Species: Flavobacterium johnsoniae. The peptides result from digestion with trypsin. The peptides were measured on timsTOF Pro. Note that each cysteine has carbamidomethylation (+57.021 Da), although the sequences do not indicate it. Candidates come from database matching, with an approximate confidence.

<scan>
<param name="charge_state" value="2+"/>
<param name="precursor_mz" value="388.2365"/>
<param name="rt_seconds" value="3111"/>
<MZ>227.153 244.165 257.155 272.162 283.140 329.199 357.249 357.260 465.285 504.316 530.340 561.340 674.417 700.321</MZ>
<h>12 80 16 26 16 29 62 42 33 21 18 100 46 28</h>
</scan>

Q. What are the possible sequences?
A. TIGFLPK
Match confidence: 90%
Close rivals: n/a

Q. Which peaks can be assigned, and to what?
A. 244.165 -> y2, 272.162 -> b3, 329.199 -> y6-NH3++, 357.249 -> y3, 504.316 -> y4, 561.340 -> y5, 674.417 -> y6

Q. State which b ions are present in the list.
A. b3.

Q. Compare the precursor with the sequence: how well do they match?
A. The calculated m/z comes out at 388.2393, for an error of -7.1 ppm.

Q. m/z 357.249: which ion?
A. That's y3 at m/z 357.249, in other words the last 3 residues (LPK), charge 1+.